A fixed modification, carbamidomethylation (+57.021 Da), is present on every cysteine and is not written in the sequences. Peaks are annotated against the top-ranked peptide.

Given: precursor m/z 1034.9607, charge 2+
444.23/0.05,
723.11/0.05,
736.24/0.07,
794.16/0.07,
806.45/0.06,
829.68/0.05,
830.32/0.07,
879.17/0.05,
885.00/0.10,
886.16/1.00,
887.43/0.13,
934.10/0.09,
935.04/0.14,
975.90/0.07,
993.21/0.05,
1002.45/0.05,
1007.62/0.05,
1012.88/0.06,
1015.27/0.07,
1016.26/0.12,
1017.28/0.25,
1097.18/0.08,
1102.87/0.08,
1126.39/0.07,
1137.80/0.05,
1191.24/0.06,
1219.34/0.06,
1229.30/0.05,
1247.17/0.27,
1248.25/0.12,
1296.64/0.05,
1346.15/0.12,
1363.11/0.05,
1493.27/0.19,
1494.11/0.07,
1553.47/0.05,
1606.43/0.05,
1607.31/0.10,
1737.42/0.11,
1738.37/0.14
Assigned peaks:
m/z 723.11: b(6)
m/z 879.17: b(8)
m/z 1229.30: y(12)-18
m/z 1247.17: y(12)
m/z 1248.25: y(12) isotope
m/z 1346.15: y(13)
m/z 1493.27: y(14)
m/z 1494.11: y(14) isotope
m/z 1606.43: y(15)
m/z 1737.42: b(16)
m/z 1738.37: b(16) isotope
Best candidate: EYGLIFVGSN(deam)GHSPDYPSE 0.75
Precursor neutral mass: 2067.907 Da

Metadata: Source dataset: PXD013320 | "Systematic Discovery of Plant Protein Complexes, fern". The sample material stems from Ceratopteris richardii. Recorded for this sample: run type: fraction series; material: frond extract; extract: native extract, size exclusion chromatography. The digesting enzyme was trypsin. Instrument for these spectra: Orbitrap Fusion. Fragment m/z values are accurate only to about 0.5.